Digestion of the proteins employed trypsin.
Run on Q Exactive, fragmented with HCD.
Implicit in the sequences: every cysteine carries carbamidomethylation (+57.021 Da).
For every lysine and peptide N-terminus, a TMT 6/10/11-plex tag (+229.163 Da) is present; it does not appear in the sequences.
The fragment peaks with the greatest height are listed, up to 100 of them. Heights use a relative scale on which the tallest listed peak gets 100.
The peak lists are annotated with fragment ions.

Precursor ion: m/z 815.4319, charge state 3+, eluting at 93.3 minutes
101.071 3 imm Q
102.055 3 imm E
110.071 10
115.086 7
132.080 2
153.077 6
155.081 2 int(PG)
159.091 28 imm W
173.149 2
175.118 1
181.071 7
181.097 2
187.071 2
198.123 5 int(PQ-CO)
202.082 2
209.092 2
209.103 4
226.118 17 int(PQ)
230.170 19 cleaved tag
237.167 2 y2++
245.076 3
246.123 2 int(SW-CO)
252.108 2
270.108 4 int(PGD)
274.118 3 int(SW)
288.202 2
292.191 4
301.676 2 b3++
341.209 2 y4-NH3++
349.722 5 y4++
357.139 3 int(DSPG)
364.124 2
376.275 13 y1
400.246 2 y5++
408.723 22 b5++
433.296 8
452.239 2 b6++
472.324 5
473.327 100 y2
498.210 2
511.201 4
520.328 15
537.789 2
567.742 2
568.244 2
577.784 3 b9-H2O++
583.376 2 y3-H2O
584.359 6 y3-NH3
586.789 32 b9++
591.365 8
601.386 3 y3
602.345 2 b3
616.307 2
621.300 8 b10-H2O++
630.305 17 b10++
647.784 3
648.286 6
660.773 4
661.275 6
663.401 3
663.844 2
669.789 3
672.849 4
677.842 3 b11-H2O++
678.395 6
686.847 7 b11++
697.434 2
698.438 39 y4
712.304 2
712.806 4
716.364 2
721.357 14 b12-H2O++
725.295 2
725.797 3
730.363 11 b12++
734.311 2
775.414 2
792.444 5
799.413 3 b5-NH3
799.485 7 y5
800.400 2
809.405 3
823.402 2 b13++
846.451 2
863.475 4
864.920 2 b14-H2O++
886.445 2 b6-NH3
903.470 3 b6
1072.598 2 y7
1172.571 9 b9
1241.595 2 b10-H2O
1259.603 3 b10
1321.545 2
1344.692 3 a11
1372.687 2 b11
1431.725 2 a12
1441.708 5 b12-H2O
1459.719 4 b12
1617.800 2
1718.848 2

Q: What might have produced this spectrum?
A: RSEVDSPGDSLSWTPQPK
Match confidence: 99%